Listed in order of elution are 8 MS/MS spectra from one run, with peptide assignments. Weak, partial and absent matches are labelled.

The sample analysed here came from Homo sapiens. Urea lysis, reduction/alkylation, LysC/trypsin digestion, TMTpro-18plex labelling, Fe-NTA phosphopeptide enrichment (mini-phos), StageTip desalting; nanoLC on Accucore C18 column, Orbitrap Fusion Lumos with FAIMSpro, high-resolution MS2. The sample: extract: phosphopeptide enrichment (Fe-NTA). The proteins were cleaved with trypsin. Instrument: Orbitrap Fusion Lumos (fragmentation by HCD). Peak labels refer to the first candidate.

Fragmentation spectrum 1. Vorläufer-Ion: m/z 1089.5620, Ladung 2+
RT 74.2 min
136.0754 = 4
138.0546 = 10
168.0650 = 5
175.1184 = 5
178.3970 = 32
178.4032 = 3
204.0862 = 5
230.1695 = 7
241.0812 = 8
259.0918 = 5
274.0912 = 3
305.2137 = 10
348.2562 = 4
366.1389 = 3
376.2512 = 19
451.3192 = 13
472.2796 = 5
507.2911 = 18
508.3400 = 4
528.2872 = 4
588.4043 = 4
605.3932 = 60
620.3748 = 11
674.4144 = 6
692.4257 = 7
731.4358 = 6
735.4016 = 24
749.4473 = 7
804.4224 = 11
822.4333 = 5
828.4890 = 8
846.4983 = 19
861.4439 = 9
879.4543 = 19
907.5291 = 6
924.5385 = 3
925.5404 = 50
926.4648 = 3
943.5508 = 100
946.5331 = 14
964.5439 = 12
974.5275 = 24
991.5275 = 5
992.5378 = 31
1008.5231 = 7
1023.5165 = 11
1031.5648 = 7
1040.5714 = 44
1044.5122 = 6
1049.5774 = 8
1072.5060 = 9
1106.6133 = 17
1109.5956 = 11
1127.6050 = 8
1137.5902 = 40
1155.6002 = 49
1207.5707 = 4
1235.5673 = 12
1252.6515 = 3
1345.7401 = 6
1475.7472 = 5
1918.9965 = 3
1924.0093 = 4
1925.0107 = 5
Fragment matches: 451.3192 = y1; 508.3400 = y2; 605.3932 = y3; 692.4257 = y4; 749.4473 = y5; 846.4983 = y6; 943.5508 = y7; 472.2796 = y7^2+; 1106.6133 = y8; 376.2512 = b1; 507.2911 = b2; 620.3748 = b3; 735.4016 = b4; 1072.5060 = b7; 1235.5673 = b8; 674.4144 = y4-H2O; 731.4358 = y5-H2O; 828.4890 = y6-H2O; 925.5404 = y7-H2O; 1345.7401 = y11-H3PO4; 804.4224 = b5-H3PO4; 861.4439 = b6-H3PO4; 974.5275 = b7-H3PO4; 1137.5902 = b8-H3PO4; 1475.7472 = b12-H3PO4; 348.2562 = a1; 1044.5122 = a7; 1207.5707 = a8; 1040.5714 = parent-H3PO4^2+; 136.0754 = Y immonium; 305.2137 = tag ion
Candidate: [+304.2071]-AMLDS[+79.9663]GIYPPGSPGK[+304.2071]
Chance of being right: 98%
Elemental formula: C82[13C]14H155N18[15N]4O30PS
Matched intensity: 65%

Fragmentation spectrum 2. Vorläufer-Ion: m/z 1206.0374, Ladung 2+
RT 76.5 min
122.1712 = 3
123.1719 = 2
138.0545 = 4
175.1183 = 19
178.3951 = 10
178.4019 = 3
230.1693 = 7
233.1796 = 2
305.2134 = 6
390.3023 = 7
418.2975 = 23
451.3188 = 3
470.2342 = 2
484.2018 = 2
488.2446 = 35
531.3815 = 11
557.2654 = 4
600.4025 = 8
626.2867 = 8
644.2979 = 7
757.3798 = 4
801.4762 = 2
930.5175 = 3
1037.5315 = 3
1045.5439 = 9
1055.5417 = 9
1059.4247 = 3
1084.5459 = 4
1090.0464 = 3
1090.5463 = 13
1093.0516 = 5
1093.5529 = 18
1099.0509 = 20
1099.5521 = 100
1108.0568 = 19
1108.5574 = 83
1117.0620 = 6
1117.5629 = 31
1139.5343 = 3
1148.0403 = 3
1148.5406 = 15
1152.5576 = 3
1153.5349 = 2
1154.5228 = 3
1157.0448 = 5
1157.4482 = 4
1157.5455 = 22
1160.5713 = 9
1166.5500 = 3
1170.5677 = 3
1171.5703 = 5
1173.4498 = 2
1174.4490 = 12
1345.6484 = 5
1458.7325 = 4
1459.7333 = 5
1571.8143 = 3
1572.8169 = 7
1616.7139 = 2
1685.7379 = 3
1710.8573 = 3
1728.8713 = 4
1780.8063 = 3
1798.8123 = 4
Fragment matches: 175.1183 = y1; 488.2446 = y4; 418.2975 = b1; 531.3815 = b2; 470.2342 = y4-H2O; 557.2654 = y5-H3PO4; 644.2979 = y6-H3PO4; 757.3798 = y7-H3PO4; 1055.5417 = y10-H3PO4; 1170.5677 = y11-H3PO4; 600.4025 = b3-H3PO4; 801.4762 = b5-H3PO4; 930.5175 = b6-H3PO4; 1045.5439 = b7-H3PO4; 1160.5713 = b8-H3PO4; 1345.6484 = b10-H3PO4; 1458.7325 = b11-H3PO4; 1571.8143 = b12-H3PO4; 390.3023 = a1; 1157.0448 = parent-H3PO4^2+; 305.2134 = tag ion; 1459.7333 = b11-H3PO4 iso1
Candidate: [+304.2071]-LLS[+79.9663]SNEDDANILSS[+79.9663]PTDR
Chance of being right: 80%
Lower-ranked matches: [+304.2071]-LLSS[+79.9663]NEDDANILSS[+79.9663]PTDR (15%)

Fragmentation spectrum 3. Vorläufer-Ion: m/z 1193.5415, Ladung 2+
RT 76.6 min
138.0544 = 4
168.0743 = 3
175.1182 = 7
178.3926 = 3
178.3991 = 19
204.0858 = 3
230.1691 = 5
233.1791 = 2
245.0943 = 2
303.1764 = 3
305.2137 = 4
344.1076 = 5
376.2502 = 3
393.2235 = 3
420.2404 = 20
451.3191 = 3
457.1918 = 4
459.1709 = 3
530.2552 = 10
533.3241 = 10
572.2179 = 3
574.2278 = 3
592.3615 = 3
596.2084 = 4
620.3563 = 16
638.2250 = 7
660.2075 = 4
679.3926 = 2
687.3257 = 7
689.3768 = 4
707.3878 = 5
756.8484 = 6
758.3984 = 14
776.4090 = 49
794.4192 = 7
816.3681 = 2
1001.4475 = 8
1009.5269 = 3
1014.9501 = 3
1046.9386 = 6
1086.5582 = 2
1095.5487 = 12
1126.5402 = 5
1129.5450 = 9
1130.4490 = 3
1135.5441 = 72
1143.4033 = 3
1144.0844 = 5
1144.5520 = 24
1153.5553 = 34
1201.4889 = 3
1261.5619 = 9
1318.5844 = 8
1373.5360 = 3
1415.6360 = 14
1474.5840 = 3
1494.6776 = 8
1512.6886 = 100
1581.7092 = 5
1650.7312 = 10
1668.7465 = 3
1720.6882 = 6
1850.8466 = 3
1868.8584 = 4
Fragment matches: 175.1182 = y1; 393.2235 = y3; 687.3257 = y5; 816.3681 = y6; 1001.4475 = y8; 1261.5619 = y10; 1318.5844 = y11; 1415.6360 = y12; 1512.6886 = y13; 756.8484 = y13^2+; 420.2404 = b1; 533.3241 = b2; 620.3563 = b3; 707.3878 = b4; 1494.6776 = y13-H2O; 1581.7092 = y14-H3PO4; 1668.7465 = y15-H3PO4; 1868.8584 = y17-H3PO4; 689.3768 = b4-H2O; 776.4090 = b5-H3PO4; 592.3615 = a3; 679.3926 = a4; 1144.5520 = parent-H3PO4^2+; 305.2137 = tag ion
Candidate: [+304.2071]-DLSSS[+79.9663]PPGPYGQEMYAFR
Chance of being right: 99%
Elemental formula: C97[13C]7H154N23[15N]2O35PS
Matched intensity: 52%

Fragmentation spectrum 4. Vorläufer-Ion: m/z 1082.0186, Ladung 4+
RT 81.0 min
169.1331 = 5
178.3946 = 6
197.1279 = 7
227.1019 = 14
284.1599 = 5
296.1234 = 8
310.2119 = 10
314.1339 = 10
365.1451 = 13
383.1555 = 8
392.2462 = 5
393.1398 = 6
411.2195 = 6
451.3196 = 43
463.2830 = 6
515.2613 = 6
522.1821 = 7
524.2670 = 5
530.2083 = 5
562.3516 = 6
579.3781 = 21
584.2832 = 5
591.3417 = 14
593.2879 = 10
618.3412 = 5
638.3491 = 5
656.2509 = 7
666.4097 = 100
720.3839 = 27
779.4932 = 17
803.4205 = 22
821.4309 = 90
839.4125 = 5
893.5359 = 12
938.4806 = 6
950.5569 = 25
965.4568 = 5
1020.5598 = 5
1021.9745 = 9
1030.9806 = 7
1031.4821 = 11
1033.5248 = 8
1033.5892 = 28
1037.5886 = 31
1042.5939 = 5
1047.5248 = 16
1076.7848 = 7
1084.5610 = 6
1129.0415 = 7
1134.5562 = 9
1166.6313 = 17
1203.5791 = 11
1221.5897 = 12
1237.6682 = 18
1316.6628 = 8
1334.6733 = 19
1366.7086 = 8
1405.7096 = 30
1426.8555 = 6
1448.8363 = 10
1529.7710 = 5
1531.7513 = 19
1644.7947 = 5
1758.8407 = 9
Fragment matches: 451.3196 = y1; 579.3781 = y2; 666.4097 = y3; 779.4932 = y4; 893.5359 = y5; 950.5569 = y6; 1037.5886 = y7; 1166.6313 = y8; 1237.6682 = y9; 1366.7086 = y10; 1529.7710 = y11; 1644.7947 = y12; 1758.8407 = y13; 392.2462 = b1; 463.2830 = b2; 591.3417 = b3; 720.3839 = b4; 821.4309 = b5; 1047.5248 = b7; 1134.5562 = b8; 1221.5897 = b9; 1334.6733 = b10; 1405.7096 = b11; 562.3516 = y2-NH3; 1020.5598 = y7-NH3; 803.4205 = b5-H2O; 1203.5791 = b9-H2O; 1316.6628 = b10-H2O; 1531.7513 = b13-H3PO4; 169.1331 = PV-CO internal; 197.1279 = PV internal; 227.1019 = PE internal; 284.1599 = SPV internal; 296.1234 = PES-H2O internal; 310.2119 = PVL internal; 314.1339 = PES internal; 393.1398 = NDY internal; 522.1821 = NDYE internal; 530.2083 = PDTES internal; 638.3491 = PVLVND internal
Candidate: [+304.2071]-SAQETPESSLAGS[+79.9663]PDTESPVLVNDYEAESGNISQK[+304.2071]
Chance of being right: 80%
Lower-ranked matches: [+304.2071]-SAQETPESSLAGSPDTES[+79.9663]PVLVNDYEAESGNISQK[+304.2071] (15%)

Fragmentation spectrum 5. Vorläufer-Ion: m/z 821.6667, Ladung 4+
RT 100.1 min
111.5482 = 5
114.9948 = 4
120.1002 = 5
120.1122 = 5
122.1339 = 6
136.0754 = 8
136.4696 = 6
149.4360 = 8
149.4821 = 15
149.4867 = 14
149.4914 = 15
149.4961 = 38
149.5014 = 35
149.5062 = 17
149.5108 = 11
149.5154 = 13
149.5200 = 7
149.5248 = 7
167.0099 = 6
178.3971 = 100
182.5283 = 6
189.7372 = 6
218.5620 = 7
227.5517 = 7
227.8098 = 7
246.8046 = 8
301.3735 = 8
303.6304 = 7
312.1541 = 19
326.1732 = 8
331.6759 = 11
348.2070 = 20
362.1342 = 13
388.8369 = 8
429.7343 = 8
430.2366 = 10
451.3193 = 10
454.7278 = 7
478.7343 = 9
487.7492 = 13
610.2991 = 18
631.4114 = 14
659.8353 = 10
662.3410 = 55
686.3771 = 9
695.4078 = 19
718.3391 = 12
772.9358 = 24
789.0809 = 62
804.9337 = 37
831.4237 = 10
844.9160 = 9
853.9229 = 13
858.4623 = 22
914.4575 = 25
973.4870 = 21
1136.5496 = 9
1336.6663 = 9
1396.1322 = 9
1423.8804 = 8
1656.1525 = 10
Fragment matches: 451.3193 = y1; 695.4078 = y3; 348.2070 = y3^2+; 853.9229 = y12^2+; 662.3410 = b3; 858.4623 = b5; 973.4870 = b6; 1136.5496 = b7; 1336.6663 = b9; 631.4114 = y3-CH4SO; 804.9337 = y12-H3PO4^2+; 844.9160 = y12-H2O^2+; 312.1541 = PVD internal; 136.0754 = Y immonium
Candidate: [+304.2071]-NENPVDYTVQIPPSTTYAIT[+79.9663]PM[+15.9949]K[+304.2071]
Chance of being right: 50%
Lower-ranked matches: [+304.2071]-NENPVDYTVQIPPS[+79.9663]TTYAITPM[+15.9949]K[+304.2071] (15%); [+304.2071]-NENPVDYTVQIPPSTT[+79.9663]YAITPM[+15.9949]K[+304.2071] (10%); [+304.2071]-NENPVDYTVQIPPST[+79.9663]TYAITPM[+15.9949]K[+304.2071] (5%); none of these (20%)

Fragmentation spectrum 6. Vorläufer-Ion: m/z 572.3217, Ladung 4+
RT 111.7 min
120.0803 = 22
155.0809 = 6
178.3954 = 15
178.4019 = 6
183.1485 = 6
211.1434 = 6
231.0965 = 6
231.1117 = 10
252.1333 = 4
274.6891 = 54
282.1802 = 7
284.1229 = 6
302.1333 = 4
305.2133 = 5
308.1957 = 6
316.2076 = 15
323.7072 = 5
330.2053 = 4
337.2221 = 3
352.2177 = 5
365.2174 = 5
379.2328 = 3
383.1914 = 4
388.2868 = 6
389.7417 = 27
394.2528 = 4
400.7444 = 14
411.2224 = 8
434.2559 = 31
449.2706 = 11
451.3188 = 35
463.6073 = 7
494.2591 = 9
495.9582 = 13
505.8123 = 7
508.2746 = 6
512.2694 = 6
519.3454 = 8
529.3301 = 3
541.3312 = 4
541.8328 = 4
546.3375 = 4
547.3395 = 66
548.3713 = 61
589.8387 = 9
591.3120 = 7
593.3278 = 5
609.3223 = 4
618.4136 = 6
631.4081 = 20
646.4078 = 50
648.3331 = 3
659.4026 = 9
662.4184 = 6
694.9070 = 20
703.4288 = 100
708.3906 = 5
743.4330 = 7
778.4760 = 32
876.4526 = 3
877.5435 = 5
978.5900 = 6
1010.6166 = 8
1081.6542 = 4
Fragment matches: 451.3188 = y1; 548.3713 = y2; 274.6891 = y2^2+; 876.4526 = y4; 434.2559 = b1; 547.3395 = b2; 646.4078 = b3; 703.4288 = b4; 1010.6166 = b7; 1081.6542 = b8; 631.4081 = y3-H3PO4; 316.2076 = y3-H3PO4^2+; 778.4760 = y4-H3PO4; 389.7417 = y4-H3PO4^2+; 877.5435 = y5-H3PO4; 978.5900 = y6-H3PO4; 589.8387 = y8-H3PO4^2+; 694.9070 = y10-H3PO4^2+; 743.4330 = y11-H3PO4^2+; 529.3301 = b2-H2O; 519.3454 = a2; 618.4136 = a3; 155.0809 = GP internal; 183.1485 = PL-CO internal; 211.1434 = PL internal; 231.0965 = ET internal; 252.1333 = GPP internal; 282.1802 = PLA internal; 284.1229 = AET-H2O internal; 302.1333 = AET internal; 308.1957 = PPL internal; 365.2174 = GPPL internal; 379.2328 = PPLA internal; 411.2224 = PLAE internal; 508.2746 = PPLAE internal; 512.2694 = PLAET internal; 609.3223 = PPLAET internal; 120.0803 = F immonium; 305.2133 = tag ion
Candidate: [+304.2071]-ELVGPPLAETVFT[+79.9663]PK[+304.2071]
Chance of being right: 99%
Elemental formula: C91[13C]14H171N18[15N]4O31P
Matched intensity: 80%

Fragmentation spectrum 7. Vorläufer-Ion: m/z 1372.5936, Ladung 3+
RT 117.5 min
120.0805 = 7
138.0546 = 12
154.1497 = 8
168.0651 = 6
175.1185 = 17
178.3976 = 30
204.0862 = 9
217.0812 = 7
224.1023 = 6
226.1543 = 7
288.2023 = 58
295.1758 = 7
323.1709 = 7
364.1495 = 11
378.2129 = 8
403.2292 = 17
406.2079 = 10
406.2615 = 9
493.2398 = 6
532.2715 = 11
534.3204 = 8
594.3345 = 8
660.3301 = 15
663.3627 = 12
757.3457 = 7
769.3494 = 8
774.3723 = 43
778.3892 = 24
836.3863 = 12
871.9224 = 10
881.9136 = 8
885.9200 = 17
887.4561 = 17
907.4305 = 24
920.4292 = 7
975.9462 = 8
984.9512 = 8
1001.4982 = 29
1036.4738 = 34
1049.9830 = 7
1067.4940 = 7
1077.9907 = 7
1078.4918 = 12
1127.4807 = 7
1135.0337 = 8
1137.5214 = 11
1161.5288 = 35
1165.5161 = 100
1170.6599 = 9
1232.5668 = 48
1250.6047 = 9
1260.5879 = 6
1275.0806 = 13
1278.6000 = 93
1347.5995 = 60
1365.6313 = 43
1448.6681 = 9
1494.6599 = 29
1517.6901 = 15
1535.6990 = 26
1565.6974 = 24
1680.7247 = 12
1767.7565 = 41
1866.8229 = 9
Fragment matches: 175.1185 = y1; 288.2023 = y2; 403.2292 = y3; 532.2715 = y4; 660.3301 = y5; 774.3723 = y6; 887.4561 = y7; 1001.4982 = y8; 1161.5288 = y9; 1232.5668 = y10; 1347.5995 = y11; 1494.6599 = y12; 1565.6974 = y13; 1680.7247 = y14; 1767.7565 = y15; 1866.8229 = y16; 406.2615 = b1; 534.3204 = b2; 663.3627 = b3; 778.3892 = b4; 907.4305 = b5; 1036.4738 = b6; 1165.5161 = b7; 1278.6000 = b8; 1365.6313 = b9; 757.3457 = y6-NH3; 1260.5879 = b8-H2O; 1448.6681 = b10-H2O; 1535.6990 = b11-H3PO4; 1137.5214 = a7; 1250.6047 = a8; 217.0812 = SE internal; 364.1495 = SEF internal; 120.0805 = F immonium
Candidate: [+304.2071]-TQEDEEEISTS[+79.9663]PGVSEFVSDAFDAC[+57.0215]NLNQEDLR
Chance of being right: 70%
Lower-ranked matches: [+304.2071]-TQEDEEEISTSPGVS[+79.9663]EFVSDAFDAC[+57.0215]NLNQEDLR (10%); [+304.2071]-TQEDEEEIST[+79.9663]SPGVSEFVSDAFDAC[+57.0215]NLNQEDLR (5%)

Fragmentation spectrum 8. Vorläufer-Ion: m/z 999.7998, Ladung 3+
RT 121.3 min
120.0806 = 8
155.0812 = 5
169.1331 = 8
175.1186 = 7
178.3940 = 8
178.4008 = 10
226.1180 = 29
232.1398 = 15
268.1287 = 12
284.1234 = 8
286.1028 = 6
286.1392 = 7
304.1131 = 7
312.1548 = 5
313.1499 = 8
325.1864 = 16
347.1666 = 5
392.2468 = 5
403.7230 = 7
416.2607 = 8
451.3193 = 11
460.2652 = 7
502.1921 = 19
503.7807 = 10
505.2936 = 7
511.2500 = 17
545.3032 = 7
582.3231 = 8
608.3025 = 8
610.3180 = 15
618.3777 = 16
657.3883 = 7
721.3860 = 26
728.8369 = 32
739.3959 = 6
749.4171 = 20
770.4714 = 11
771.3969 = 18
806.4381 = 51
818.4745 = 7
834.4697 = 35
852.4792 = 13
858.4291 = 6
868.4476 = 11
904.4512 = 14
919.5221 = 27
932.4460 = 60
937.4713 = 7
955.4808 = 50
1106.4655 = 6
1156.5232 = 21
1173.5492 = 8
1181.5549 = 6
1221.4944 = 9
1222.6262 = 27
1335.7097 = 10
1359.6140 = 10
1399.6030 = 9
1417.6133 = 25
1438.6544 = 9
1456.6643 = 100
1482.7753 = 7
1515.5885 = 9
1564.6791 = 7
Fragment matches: 175.1186 = y1; 232.1398 = y2; 347.1666 = y3; 1515.5885 = y14; 505.2936 = b2; 618.3777 = b3; 749.4171 = b4; 806.4381 = b5; 919.5221 = b6; 1222.6262 = b9; 1335.7097 = b10; 1482.7753 = b11; 1106.4655 = y11-H3PO4; 1221.4944 = y12-H3PO4; 1417.6133 = y14-H3PO4; 1564.6791 = y15-H3PO4; 286.1028 = STD-H2O internal; 304.1131 = STD internal; 312.1548 = PVD internal; 120.0806 = F immonium
Candidate: [+304.2071]-AELMGISTDIFPVDNS[+79.9663]DTSSSVDGR
Chance of being right: 40%
Lower-ranked matches: [+304.2071]-AELMGISTDIFPVDNSDTS[+79.9663]SSVDGR (25%); [+304.2071]-AELMGISTDIFPVDNSDT[+79.9663]SSSVDGR (15%); [+304.2071]-AELMGISTDIFPVDNSDTSS[+79.9663]SVDGR (10%)